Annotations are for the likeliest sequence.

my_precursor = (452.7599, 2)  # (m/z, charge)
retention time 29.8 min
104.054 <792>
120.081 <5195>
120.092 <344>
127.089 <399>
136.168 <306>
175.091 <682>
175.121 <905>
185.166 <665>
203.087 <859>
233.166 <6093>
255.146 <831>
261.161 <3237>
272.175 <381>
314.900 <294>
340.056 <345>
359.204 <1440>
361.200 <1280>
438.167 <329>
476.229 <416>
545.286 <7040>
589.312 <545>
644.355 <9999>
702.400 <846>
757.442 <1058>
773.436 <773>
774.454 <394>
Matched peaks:
175.12 → y1 +R
272.18 → y2 +P
359.20 → y3 +S
545.29 → y4 +W
644.36 → y5 +V
757.44 → y6 +L
261.16 → b2 +FL
255.15 → y2-NH3
233.17 → a2
120.08 → immonium F
Proposed sequence: FLVWSPR
Est. probability: 0.99
Chemical formula: C45H65N11O9
Matched intensity: 80%
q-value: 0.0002
Source protein: GGDEF domain-containing protein (C3Y92_04205, A0A4P6HIU9)
Residues: 334-340

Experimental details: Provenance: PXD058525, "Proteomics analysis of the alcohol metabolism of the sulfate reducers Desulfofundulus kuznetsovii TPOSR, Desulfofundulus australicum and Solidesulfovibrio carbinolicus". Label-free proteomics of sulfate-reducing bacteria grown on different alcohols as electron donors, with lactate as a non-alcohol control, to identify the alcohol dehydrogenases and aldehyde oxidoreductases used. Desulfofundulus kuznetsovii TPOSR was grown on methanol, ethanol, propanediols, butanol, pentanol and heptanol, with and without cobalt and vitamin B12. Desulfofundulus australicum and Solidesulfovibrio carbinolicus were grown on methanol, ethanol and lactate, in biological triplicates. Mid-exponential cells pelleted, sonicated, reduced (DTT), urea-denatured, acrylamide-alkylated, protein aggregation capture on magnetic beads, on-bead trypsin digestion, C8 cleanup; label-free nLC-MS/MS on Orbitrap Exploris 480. Sample conditions: material: cells; genotype: wild type; treatment: electron donor: ethanol; dose: 20 mM; medium: sulfate basal medium with cobalt and vitamin B12; time: mid-exponential phase. Proteins were proteolysed with trypsin. Fragmentation: HCD; instrument: Orbitrap Exploris 480.